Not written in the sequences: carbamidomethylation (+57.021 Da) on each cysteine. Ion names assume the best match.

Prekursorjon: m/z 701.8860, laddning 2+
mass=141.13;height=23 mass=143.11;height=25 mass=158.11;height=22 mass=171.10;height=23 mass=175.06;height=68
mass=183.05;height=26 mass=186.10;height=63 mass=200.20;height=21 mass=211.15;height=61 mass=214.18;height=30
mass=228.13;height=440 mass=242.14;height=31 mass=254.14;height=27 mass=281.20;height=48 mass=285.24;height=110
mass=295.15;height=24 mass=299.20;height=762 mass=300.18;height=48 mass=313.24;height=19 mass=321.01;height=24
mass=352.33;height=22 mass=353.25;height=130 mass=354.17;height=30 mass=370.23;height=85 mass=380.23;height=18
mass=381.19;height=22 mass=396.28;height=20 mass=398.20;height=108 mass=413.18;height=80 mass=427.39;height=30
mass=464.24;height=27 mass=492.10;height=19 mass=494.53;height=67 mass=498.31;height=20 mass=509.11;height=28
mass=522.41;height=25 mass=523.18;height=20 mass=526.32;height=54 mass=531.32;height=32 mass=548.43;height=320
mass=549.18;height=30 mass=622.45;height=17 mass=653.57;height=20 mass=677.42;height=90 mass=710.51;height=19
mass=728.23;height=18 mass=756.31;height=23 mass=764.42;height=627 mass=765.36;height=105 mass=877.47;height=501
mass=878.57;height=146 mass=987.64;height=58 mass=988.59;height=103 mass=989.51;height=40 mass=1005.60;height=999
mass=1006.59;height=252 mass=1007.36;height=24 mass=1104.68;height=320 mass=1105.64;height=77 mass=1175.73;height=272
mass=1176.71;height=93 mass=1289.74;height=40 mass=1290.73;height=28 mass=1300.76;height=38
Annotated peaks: 175.06 (y(1)), 548.43 (y(4)), 677.42 (y(5)), 764.42 (y(6)), 877.47 (y(7)), 1005.60 (y(8)), 1104.68 (y(9)), 1175.73 (y(10)), 1289.74 (y(11)), 228.13 (b(2)), 299.20 (b(3)), 398.20 (b(4)), 526.32 (b(5)), 158.11 (y(1)-NH3), 531.32 (y(4)-NH3), 987.64 (y(8)-H2O), 988.59 (y(8)-NH3), 211.15 (b(2)-NH3), 281.20 (b(3)-H2O), 380.23 (b(4)-H2O), 381.19 (b(4)-NH3), 622.45 (b(6)-NH3), 200.20 (a(2)), 370.23 (a(4)), 498.31 (a(5)), 765.36 (y(6) 13C), 878.57 (y(7) 13C), 989.51 (y(8)-NH3 13C), 1006.59 (y(8) 13C), 1105.64 (y(9) 13C), 1176.71 (y(10) 13C), 1290.73 (y(11) 13C)
Likeliest peptide: INAVQISEPLYR
How sure: 0.99
Modified residues: none | Formula: C63H103N17O19 | Mass error: -3.0 ppm | Bonds covered: 9 of 11 | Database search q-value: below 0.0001 | From protein: Nebulin (NEB, P20929) | Taxon: Homo sapiens | Stretches of unproven order: P9-Y11

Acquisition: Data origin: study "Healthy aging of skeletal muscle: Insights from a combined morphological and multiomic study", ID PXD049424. The sample under study is from Homo sapiens. Recorded for this sample: material: skeletal muscle biopsy; clinical group: healthy (no neuromuscular disorder); extract: whole tissue protein lysate, tryptic digest. The peptides come from proteins digested with trypsin. The instrument was Orbitrap Fusion Lumos, and the fragmentation method was HCD. Expect fragment mass errors of up to 0.5 m/z.